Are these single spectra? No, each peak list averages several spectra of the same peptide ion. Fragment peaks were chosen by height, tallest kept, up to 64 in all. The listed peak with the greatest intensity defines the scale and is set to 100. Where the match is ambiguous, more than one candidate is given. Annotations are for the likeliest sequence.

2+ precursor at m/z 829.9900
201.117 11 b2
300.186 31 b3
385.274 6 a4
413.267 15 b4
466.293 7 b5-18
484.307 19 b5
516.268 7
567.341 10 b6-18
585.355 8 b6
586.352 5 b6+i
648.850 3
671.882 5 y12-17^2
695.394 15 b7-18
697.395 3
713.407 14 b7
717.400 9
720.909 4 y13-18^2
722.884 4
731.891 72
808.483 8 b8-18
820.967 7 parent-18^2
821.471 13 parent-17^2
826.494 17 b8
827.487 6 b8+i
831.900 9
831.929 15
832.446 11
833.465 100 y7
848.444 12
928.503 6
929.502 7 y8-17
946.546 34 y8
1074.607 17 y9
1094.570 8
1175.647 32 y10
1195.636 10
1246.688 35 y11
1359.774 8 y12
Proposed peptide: TVVIATQLPESFLLK (very high)
Monoisotopic mass: 1657.9655 Da
Backbone bonds with an ion: 7 of 14
Order not fixed by the main ion series: T1-V2, P9-K15

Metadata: Sampled organism(s): Zea mays. Precursors were fragmented using CID.